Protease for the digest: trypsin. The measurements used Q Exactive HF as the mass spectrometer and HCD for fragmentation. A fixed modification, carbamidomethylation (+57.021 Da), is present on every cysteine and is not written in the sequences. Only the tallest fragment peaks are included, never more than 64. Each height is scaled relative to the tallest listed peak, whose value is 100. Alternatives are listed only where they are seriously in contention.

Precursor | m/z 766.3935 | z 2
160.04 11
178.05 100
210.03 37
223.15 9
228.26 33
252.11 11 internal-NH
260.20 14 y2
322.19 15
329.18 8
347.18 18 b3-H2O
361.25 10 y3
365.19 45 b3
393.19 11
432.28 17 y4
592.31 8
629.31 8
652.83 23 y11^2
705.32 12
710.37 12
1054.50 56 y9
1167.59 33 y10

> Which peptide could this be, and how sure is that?
INHLNYETDATLK
Confidence: near certain

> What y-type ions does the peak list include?
y2, y3, y4, y9, y10 and y11.

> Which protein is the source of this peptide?
Acireductone dioxygenase (LOC112458629, A0A6J1Q9W1, Temnothorax curvispinosus), residues 42 to 54; number of other genes with the same peptide: 1.

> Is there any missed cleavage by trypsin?
Zero missed sites.

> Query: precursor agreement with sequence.
That is an error of +3.0 ppm, since the calculated m/z is 766.3912.